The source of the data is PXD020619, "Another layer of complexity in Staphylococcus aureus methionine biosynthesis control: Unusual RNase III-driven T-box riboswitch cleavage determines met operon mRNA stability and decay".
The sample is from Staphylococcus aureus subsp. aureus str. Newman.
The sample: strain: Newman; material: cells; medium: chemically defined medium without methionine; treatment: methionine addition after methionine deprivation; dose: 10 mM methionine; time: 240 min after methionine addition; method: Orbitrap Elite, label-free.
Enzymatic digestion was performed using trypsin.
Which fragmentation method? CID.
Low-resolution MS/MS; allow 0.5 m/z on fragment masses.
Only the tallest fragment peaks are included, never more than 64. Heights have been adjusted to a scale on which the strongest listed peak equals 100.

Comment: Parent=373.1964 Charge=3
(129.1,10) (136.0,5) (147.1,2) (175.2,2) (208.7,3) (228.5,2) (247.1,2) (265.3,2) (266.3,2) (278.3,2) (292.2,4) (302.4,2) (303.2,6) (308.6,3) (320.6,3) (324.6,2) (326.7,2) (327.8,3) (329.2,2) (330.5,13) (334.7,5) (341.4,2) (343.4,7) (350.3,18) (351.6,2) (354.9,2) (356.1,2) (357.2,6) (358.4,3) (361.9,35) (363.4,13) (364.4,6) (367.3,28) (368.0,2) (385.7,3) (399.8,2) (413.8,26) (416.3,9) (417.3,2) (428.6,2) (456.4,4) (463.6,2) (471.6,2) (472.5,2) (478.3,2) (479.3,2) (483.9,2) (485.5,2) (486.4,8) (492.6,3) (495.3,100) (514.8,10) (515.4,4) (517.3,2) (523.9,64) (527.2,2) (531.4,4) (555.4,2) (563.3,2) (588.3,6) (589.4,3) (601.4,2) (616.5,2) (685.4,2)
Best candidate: AGYTAVVSH[Carbamidomethyl]R
Conf.: likely
Precursor neutral mass: 1116.567 Da
Identified fragments:
b2	129.1
imm Y	136.0
b3	292.2
y5++	327.8
y8+++	330.5
y6++	363.4
parent-H2O+++	367.3
y7++	413.8
y3	456.4
y8-H2O++	486.4
y8++	495.3
y9-H2O++	514.8
y9++	523.9